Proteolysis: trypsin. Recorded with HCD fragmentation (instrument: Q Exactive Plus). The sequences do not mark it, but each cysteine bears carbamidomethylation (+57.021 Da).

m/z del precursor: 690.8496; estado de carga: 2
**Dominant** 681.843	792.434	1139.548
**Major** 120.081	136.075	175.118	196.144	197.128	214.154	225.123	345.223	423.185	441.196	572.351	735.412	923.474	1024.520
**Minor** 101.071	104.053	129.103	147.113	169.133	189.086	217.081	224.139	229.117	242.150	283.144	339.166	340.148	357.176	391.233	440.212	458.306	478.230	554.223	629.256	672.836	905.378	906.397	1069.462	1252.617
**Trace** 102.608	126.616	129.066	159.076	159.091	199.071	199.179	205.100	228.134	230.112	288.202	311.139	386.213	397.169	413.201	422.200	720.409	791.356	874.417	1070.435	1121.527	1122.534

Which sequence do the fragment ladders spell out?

The precursor appears at m/z 690.8496 with charge 2+; its neutral mass is 1379.685 Da.

y series | from C-terminus | start H2O + H+ (19.018):
y1 175.118: +156.100 = R
y2 288.202: +113.084 = L/I
y3 345.223: +57.021 = G
y4 458.306: +113.083 = L/I
y5 572.351: +114.045 = N
y6 735.412: +163.061 = Y
y7 792.434: +57.022 = G
y8 923.474: +131.040 = M
y9 1024.520: +101.046 = T
y10 1139.548: +115.028 = D
From the final y ion to the full peptide (MH+): 241.14 = a gap that could be L/I + Q

b ladder, read from the N-terminal end, beginning with a proton (1.007):
b2 242.150: +241.143 = a gap that could be L/I + Q
b3 357.176: +115.026 = D

That gives [gap 241.143]DTMGYNLGLR; these steps do not settle the rest. L is written for L/I.

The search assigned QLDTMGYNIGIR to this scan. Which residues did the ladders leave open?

The gap of 241.143 is QL, calculated 241.143.
Total: 1379.687 Da calculated, 1379.685 Da from the precursor.

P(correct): 99%
Peak assignments: {"792.434": "y7", "681.843": "parent-H2O^2+", "1139.548": "y10", "214.154": "a2", "923.474": "y8", "441.196": "b4-NH3", "1024.520": "y9", "136.075": "Imm-Y", "175.118": "y1", "572.351": "y5", "735.412": "y6", "345.223": "y3", "225.123": "b2-NH3", "224.139": "b2-H2O", "242.150": "b2", "339.166": "b3-H2O", "101.071": "a1", "340.148": "b3-NH3", "189.086": "DT-CO internal", "458.306": "y4", "217.081": "DT internal", "440.212": "b4-H2O", "357.176": "b3", "905.378": "b8-H2O", "629.256": "b6-NH3", "104.053": "Imm-M", "229.117": "LD internal", "199.071": "DT-H2O internal", "228.134": "NI internal", "1122.534": "y10-H2O 13C", "288.202": "y2", "1121.527": "y10-H2O"}